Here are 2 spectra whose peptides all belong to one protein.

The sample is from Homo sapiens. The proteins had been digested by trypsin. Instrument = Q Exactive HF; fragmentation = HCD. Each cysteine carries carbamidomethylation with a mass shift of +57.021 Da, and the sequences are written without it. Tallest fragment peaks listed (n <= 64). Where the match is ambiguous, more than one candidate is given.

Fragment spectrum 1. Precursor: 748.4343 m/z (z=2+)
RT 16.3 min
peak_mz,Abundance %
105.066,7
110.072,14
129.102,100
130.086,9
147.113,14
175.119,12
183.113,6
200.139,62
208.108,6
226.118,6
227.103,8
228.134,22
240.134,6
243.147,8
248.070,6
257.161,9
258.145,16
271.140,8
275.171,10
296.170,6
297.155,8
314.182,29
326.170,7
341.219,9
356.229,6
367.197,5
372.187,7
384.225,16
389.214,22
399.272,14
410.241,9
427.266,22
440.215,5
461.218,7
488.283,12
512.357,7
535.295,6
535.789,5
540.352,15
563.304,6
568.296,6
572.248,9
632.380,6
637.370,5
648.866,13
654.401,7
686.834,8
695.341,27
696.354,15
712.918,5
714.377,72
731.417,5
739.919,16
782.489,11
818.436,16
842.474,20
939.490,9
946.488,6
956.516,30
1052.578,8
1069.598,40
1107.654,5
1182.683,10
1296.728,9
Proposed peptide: AKNILNKPEVNQK [high]
Explained peaks: 129.102 y1-H2O, 714.377 y6, 200.139 b2, 1069.598 y9, 956.516 y8, 314.182 b3, 427.266 b4, 228.134 int NI, 389.214 y3, 842.474 y7, 258.145 y2-NH3, 739.919 precursor-NH3++, 540.352 b5, 399.272 a4, 147.113 y1, 648.866 y11++, 488.283 y4, 782.489 b7, 1182.683 y10, 275.171 y2, 341.219 int NIL, 1296.728 y11, 939.490 y8-NH3, 130.086 y1-NH3, 410.241 b4-NH3, 257.161 y2-H2O, 1052.578 y9-NH3, 227.103 int PE, 243.147 int KN, 297.155 b3-NH3, 512.357 a5, 326.170 int PEV, 372.187 y3-NH3, 356.229 int KNI, 296.170 b3-H2O, 183.113 b2-NH3, 440.215 int PEVN, 637.370 b6-NH3, 712.918 y12++, 1107.654 b10

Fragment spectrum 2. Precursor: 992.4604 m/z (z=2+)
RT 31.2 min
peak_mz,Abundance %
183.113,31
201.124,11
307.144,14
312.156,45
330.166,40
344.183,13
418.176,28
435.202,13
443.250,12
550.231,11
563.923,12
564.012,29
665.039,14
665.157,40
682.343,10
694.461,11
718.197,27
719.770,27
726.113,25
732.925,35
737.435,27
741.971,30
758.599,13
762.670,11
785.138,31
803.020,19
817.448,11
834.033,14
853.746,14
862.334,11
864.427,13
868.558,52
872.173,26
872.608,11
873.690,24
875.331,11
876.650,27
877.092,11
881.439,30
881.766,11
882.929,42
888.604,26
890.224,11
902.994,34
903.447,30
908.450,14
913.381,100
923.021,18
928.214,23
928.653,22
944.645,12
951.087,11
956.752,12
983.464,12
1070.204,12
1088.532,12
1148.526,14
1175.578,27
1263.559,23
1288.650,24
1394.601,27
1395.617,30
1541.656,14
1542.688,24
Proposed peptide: VTELFMDNKNELDQCK [high]
Explained peaks: 312.156 b3-H2O, 330.166 b3, 183.113 b2-H2O, 418.176 y3-NH3, 1394.601 y11, 1263.559 y10, 307.144 y2, 1541.656 y12, 1148.526 y9, 344.183 int TEL, 435.202 y3, 983.464 precursor-H2O++, 443.250 b4, 550.231 y4, 201.124 b2

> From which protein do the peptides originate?
Kinesin-like protein KIF11 (KIF11, P52732).

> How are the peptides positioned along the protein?
AKNILNKPEVNQK (356-368), VTELFMDNKNELDQCK (436-451).

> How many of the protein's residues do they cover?
The peptides include 29 of the 1056 residues of the protein (3%).